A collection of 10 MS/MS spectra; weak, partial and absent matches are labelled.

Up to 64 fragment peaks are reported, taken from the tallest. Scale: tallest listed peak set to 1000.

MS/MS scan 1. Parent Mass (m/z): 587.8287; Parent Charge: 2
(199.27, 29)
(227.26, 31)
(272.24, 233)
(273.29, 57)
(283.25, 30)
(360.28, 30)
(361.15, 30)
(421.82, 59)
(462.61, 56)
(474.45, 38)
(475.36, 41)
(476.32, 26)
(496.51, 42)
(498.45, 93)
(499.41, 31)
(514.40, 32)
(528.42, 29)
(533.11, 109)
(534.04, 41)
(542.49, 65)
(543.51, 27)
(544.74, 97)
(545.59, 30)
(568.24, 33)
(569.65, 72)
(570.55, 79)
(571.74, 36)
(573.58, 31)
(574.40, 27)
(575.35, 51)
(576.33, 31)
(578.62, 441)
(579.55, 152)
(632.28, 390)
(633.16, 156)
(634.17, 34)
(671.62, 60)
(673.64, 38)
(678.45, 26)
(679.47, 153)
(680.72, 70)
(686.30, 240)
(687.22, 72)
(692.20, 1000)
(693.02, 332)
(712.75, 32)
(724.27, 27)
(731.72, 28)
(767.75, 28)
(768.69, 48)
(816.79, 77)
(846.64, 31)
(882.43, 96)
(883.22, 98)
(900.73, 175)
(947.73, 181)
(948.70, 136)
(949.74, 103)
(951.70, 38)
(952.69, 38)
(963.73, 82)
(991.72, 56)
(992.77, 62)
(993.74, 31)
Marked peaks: 360.28 y3+; 575.35 y5+; 632.28 y6+; 846.64 y8+; 947.73 y9+; 227.26 b2+; 542.49 b5+; 199.27 a2+; 578.62 prec-H2O++; 543.51 b5+ isotope; 633.16 y6+ isotope; 948.70 y9+ isotope
Candidate sequences:
* LITDVGNTVNK with an M+1 precursor (0.98)
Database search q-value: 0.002
From protein: Alpha-1,4 glucan phosphorylase (PHS1, D8SZZ5)
Taxon: Selaginella moellendorffii

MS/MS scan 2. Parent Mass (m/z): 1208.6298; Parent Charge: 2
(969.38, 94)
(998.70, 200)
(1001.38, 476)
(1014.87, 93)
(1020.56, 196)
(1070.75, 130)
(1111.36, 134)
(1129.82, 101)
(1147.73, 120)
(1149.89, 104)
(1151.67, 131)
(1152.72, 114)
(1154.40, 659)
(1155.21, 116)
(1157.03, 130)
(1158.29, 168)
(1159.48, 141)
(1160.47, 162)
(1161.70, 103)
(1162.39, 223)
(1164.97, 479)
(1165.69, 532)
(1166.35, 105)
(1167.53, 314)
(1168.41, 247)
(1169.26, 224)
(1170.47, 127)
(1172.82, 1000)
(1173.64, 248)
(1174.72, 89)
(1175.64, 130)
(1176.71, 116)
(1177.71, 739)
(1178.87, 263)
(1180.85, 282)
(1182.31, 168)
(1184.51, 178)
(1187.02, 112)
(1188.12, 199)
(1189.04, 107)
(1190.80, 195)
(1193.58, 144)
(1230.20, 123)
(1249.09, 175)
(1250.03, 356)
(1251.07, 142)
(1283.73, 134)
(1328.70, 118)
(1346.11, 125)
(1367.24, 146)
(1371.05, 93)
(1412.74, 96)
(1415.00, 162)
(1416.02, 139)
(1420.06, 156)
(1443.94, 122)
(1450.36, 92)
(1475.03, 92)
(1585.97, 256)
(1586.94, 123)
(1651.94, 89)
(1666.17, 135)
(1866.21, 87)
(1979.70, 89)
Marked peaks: no assignments
Candidate sequences: unknown

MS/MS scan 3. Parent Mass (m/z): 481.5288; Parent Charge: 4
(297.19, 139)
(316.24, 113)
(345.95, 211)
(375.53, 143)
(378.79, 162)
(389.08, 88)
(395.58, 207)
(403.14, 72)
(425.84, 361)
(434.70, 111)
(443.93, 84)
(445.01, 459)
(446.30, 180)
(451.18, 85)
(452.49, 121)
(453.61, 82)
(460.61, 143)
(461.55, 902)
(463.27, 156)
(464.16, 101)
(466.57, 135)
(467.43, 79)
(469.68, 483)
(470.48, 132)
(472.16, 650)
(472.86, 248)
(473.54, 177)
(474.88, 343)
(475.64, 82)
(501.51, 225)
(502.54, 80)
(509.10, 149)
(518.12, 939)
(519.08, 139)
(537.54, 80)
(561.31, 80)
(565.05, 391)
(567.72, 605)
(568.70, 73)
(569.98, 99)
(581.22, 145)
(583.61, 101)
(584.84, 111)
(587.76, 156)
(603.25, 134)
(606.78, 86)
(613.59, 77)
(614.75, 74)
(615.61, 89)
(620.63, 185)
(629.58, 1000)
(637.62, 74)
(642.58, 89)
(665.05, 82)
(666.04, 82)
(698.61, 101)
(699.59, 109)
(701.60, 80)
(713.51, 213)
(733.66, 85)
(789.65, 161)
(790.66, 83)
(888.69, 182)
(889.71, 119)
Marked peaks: 425.84 y8++; 461.55 y9++; 518.12 y10++; 567.72 y11++; 445.01 b8++; 501.51 b9++
Candidate sequences:
* VKDLDFAVIATGHGPLLR with an M+1 precursor (0.99)
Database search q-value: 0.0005

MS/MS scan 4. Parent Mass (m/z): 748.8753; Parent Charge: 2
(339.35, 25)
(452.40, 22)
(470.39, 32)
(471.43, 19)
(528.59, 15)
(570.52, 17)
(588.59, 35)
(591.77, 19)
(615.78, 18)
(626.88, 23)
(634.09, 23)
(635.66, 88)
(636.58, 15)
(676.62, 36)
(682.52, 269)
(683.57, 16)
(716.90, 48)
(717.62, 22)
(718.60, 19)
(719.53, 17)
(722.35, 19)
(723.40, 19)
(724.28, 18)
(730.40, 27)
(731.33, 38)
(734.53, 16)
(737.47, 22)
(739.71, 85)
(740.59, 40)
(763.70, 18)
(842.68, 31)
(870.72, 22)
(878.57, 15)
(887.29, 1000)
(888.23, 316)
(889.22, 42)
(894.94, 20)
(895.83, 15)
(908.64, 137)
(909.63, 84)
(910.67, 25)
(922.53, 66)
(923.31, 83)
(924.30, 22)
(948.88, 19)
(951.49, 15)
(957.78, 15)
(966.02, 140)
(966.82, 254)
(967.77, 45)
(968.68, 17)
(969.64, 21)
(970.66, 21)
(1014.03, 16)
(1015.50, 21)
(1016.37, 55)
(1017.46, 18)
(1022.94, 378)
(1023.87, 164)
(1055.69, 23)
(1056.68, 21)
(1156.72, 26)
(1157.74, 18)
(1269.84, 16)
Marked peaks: no assignments
Candidate sequences: unidentified

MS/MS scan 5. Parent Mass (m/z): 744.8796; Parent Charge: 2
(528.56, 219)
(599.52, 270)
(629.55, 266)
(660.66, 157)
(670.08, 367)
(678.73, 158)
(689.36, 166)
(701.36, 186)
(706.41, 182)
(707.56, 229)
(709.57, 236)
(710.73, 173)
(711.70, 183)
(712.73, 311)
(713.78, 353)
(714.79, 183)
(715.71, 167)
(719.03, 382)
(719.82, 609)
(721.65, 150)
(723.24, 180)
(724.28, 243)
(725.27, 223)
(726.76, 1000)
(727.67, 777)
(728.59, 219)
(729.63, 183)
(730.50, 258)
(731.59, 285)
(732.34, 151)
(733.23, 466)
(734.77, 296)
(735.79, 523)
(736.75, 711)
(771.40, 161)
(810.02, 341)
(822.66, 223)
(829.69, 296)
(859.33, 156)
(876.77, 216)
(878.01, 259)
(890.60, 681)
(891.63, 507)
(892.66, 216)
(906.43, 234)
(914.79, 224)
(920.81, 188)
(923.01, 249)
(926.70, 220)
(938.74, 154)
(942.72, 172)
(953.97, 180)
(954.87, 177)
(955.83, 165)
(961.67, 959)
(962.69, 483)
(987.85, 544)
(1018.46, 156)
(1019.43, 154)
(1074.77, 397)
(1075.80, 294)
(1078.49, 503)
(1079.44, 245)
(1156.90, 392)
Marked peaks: 660.66 y6+; 890.60 y8+; 961.67 y9+; 1074.77 y10+; 528.56 b5+; 599.52 b6+; 942.72 b9+; 735.79 prec-H2O++; 962.69 y9+ isotope; 1075.80 y10+ isotope
Candidate sequences:
* SLDVLAN[Deamidated]DLDADVK (0.85)
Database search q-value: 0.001

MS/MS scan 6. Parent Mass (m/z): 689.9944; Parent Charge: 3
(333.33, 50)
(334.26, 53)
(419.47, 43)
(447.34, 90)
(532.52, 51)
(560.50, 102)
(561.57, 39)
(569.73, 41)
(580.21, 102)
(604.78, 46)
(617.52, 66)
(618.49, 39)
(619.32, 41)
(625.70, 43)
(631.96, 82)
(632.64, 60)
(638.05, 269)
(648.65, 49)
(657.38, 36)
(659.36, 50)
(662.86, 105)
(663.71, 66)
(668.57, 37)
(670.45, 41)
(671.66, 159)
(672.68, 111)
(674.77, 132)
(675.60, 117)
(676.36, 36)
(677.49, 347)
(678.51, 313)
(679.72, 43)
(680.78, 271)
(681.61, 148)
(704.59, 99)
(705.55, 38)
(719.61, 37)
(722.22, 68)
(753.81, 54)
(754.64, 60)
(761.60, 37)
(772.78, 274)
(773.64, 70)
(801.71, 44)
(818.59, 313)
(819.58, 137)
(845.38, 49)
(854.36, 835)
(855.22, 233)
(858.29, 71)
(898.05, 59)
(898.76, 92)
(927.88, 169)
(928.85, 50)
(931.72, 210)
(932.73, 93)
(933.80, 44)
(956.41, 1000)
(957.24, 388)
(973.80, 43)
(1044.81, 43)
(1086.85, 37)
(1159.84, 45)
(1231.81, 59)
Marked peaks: 818.59 y8+; 580.21 y11++; 772.78 y14++; 854.36 y15++; 927.88 y16++; 956.41 y17++; 638.05 y17+++; 532.52 b10++; 674.77 b12++; 819.58 y8+ isotope
Candidate sequences:
* GVGFYTM[Oxidation]HPGWVDTEGVAK with an M+1 precursor (0.98)
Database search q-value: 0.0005

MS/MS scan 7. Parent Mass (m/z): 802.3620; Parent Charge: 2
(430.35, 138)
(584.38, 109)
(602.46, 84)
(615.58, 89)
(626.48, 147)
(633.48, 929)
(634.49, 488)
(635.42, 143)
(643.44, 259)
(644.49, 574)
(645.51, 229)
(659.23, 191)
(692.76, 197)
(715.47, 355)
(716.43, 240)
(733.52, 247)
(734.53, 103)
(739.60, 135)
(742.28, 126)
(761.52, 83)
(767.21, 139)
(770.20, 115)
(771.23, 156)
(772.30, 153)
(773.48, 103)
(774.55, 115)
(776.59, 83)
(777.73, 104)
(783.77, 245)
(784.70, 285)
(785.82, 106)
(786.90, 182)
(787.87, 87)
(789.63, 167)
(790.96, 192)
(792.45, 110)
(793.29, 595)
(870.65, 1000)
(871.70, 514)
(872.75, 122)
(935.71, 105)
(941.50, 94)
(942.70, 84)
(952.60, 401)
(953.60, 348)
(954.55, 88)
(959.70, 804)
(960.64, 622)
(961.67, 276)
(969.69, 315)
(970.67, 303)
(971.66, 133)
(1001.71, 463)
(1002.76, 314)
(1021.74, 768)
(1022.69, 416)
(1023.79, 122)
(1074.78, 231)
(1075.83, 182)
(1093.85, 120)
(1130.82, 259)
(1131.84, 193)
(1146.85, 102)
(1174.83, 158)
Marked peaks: 644.49 y6+; 870.65 y8+; 1001.71 y9+; 1130.82 y10+; 659.23 y11++; 602.46 b6+; 733.52 b7+; 959.70 b9+; 626.48 y6-H2O+; 584.38 b6-H2O+; 715.47 b7-H2O+; 941.50 b9-H2O+; 793.29 prec-H2O++; 645.51 y6+ isotope; 734.53 b7+ isotope; 871.70 y8+ isotope; 960.64 b9+ isotope; 1002.76 y9+ isotope; 1131.84 y10+ isotope
Candidate sequences:
* AGTGWEMPEPGDEVK with an M+1 precursor (0.90)
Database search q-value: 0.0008

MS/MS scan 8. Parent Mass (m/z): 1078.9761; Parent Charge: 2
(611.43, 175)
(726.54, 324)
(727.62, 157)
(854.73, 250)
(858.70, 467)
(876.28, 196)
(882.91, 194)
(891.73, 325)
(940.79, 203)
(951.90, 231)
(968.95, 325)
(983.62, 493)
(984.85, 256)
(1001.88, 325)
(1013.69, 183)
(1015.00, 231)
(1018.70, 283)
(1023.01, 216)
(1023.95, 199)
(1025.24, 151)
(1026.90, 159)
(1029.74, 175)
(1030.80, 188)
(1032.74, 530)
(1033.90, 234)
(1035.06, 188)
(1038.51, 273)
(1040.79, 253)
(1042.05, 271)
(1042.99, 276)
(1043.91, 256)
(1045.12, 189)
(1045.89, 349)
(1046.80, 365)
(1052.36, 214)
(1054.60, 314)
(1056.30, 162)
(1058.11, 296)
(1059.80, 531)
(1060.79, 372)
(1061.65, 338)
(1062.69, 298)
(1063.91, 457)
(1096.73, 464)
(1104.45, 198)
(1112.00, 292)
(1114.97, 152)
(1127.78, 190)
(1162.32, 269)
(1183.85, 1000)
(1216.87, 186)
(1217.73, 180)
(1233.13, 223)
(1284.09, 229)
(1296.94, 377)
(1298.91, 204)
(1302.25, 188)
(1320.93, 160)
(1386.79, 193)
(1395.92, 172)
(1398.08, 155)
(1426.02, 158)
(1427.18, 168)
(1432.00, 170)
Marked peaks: 611.43 y5+; 726.54 y6+; 983.62 y8+; 1096.73 y9+; 1183.85 y10+; 1296.94 y11+; 727.62 y6+ isotope
Candidate sequences:
* YGQGPNDELSLEQN[Deamidated]GDYTR (0.95)
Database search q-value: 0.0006

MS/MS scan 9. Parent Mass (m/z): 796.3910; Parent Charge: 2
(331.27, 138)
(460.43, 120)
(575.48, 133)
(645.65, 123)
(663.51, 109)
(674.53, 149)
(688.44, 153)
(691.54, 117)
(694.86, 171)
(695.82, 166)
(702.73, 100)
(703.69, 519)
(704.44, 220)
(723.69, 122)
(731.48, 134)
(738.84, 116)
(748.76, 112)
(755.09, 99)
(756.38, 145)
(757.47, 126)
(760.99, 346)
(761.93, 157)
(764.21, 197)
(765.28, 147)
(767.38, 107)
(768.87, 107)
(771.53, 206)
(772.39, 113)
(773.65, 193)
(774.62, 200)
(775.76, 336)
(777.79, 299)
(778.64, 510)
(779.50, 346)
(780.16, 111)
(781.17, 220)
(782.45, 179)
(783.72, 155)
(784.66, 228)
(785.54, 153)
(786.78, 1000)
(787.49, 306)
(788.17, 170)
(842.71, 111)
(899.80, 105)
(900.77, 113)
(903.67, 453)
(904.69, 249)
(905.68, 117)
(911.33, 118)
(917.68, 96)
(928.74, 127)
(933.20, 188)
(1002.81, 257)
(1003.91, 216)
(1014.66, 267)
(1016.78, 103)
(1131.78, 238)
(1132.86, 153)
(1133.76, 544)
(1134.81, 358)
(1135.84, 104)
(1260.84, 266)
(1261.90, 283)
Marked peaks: 331.27 y3+; 460.43 y4+; 575.48 y5+; 674.53 y6+; 903.67 y8+; 1002.81 y9+; 1133.76 y10+; 688.44 b7+; 917.68 b9+; 1016.78 b10+; 1131.78 b11+; 1260.84 b12+; 771.53 b8-H2O+; 786.78 prec-H2O++; 772.39 b8-H2O+ isotope; 904.69 y8+ isotope; 1132.86 b11+ isotope; 1134.81 y10+ isotope
Candidate sequences:
* GEASIMVTQVDEPSK with an M+1 precursor (0.99)
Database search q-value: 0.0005
From protein: mannose-1-phosphate guanylyltransferase (SELMODRAFT_168373, D8R6R6)
Taxon: Selaginella moellendorffii

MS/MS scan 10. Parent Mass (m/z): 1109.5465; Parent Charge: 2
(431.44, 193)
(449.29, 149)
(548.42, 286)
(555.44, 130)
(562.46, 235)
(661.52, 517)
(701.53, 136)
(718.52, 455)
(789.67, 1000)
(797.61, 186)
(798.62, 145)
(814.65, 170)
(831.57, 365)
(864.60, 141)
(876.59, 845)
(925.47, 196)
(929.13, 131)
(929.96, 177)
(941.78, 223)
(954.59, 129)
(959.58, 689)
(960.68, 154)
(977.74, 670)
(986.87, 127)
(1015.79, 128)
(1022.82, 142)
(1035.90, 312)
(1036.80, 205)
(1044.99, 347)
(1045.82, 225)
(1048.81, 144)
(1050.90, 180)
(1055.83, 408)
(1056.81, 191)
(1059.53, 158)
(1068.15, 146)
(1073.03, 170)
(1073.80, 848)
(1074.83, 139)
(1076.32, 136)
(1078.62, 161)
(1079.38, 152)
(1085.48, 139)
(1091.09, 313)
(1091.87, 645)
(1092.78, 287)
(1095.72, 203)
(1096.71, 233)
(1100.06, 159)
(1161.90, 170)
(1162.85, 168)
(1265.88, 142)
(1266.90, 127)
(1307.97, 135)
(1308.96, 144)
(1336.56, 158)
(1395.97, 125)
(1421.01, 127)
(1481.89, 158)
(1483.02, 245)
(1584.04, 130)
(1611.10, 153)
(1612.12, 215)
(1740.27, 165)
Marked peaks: 797.61 y6+; 1055.83 y8+; 1481.89 y12+; 929.13 y15++; 1035.90 b17++; 1056.81 y8+ isotope
Candidate sequences:
* VFLFVESSHDEEYRPAYK with an M+2 precursor (0.40)

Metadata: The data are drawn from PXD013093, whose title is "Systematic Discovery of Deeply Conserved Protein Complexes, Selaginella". Sample organism: Selaginella moellendorffii. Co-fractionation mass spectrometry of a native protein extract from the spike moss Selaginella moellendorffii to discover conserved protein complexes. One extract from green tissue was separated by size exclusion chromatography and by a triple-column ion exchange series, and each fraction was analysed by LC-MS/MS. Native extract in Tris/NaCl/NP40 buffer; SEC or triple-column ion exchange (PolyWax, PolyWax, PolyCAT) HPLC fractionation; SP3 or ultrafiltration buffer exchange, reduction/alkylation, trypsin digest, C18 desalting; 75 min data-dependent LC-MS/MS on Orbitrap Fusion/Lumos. Experimental condition: run type: fraction series; material: green tissue; extract: native protein extract, size exclusion chromatography; fraction: SEC fraction 23. Enzyme: trypsin. Instrument = Orbitrap Fusion Lumos. Fragment masses are of low resolution, good to about 0.5 m/z.